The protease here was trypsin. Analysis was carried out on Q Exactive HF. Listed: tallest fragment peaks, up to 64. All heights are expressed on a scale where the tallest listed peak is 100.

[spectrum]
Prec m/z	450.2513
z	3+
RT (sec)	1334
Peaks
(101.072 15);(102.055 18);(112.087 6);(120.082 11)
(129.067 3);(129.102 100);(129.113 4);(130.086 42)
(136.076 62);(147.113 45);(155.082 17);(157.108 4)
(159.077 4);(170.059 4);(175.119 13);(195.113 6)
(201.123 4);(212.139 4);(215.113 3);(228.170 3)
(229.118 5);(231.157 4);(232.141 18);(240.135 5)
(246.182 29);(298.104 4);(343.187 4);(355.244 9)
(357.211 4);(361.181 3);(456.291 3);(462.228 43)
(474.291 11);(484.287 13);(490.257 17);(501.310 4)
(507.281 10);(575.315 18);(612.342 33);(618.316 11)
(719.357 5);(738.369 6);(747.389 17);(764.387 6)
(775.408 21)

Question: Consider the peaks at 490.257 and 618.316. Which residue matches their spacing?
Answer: Gap of 128.059 observed, consistent with residue mass 128.059 for glutamine (Q).

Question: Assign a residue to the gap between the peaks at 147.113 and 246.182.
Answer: With a residue mass of 99.068, valine (V) matches the gap of 99.069.

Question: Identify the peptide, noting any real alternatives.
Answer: RWFQEKVEVK
Conf.: 0.99
Next best: -

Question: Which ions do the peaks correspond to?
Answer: 129.10 y1-18 | 147.11 y1 | 130.09 y1-17 | 246.18 y2 | 102.06 immonium E | 490.26 b3 | 101.07 immonium Q | 618.32 b4 | 120.08 immonium F | 474.29 y4 | 112.09 immonium R-17 | 343.19 b2 | 129.11 a1 | 357.21 y3-18 | 228.17 y2-18
Further peaks fit a co-eluting peptide: RVVEQYITEGR (3+, m/z 450.58): 175.12 y1 | 232.14 y2 | 355.24 b3 | 361.18 y3 | 462.23 y4 | 484.29 b4 | 575.32 y5 | 612.34 b5 | 775.41 b6